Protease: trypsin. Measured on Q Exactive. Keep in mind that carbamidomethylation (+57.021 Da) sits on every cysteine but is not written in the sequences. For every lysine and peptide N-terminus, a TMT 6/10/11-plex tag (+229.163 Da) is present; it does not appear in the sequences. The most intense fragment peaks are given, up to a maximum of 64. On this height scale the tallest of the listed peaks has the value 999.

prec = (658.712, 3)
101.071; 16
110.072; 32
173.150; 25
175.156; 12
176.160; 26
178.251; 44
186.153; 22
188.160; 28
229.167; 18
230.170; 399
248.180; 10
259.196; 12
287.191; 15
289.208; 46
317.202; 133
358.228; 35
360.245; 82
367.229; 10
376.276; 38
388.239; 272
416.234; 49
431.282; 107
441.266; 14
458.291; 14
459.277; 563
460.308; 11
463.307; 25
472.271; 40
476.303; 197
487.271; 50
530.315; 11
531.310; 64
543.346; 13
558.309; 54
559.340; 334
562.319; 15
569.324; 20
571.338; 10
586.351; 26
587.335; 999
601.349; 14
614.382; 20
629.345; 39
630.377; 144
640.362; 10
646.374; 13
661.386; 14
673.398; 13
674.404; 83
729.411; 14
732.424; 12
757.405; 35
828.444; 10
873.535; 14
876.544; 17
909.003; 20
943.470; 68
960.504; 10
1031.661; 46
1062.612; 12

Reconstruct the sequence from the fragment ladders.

The precursor m/z of 658.712 at charge 3+ translates to a neutral mass of 1973.114 Da.

y series, reading in from the C-terminus, initial value water plus a proton (19.018):
y1 376.276: +357.258 = K(+229.16)
y2 463.307: +87.031 = S
y4 674.404: +211.097 = possibly N + P
y5 1031.661: +357.257 = K(+229.16)
From the last y ion up to MH+: 942.46 = residues left unassigned

b ions: N-terminus first, starting mass one proton (1.007):
b1 287.191: +286.184 = G with the terminal +229.16
b2 416.234: +129.043 = E
b3 487.271: +71.037 = A
b4 558.309: +71.038 = A
b5 629.345: +71.036 = A
b6 757.405: +128.060 = Q
b7 828.444: +71.039 = A
b8 943.470: +115.026 = D

Result: GEAAAQADK[gap 211.097]SK, incomplete where a mass is shown.

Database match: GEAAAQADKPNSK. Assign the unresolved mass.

211.097: PN, 211.096 by calculation
The whole peptide comes to 1973.115 Da, against 1973.114 measured.

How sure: 99%
Fragment ions: 101.071 is immonium Q, 230.170 is cleaved tag, 259.196 is a1, 287.191 is b1, 376.276 is y1, 388.239 is a2, 416.234 is b2, 459.277 is a3, 463.307 is y2, 487.271 is b3, 530.315 is a4, 558.309 is b4, 559.340 is y3-H2O, 601.349 is a5, 629.345 is b5, 673.398 is y8++, 674.404 is y4, 729.411 is a6, 757.405 is b6, 828.444 is b7, 943.470 is b8, 1031.661 is y5